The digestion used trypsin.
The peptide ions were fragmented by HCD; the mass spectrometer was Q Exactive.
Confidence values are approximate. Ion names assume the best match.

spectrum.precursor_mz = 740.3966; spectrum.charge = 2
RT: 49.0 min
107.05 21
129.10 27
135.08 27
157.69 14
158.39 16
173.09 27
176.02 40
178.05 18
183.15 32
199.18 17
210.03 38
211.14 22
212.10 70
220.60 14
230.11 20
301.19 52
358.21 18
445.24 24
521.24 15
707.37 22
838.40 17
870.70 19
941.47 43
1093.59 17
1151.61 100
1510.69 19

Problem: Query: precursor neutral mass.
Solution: 1478.779 Da = 2 × (m/z − 1.00728).

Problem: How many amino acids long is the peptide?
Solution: 14 amino acid residues.

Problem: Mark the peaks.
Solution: y(3)+ at 358.21 | y(4)+ at 445.24 | y(6)+ at 707.37 | y(8)+ at 941.47 | y(10)+ at 1151.61 | b(2)+ at 173.09 | b(3)+ at 230.11 | y(1)-H2O+ at 129.10 | b(3)-H2O+ at 212.10 | internal PI-CO at 183.15 | internal PI at 211.14

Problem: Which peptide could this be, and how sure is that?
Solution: ATGVPISFYVSPNK
Chance of being right: 0.99

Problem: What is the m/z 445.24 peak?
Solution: The identity of the m/z 445.24 peak is y(4)+: the last 4 residues (SPNK), charge 1+.

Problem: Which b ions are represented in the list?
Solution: b2 and b3.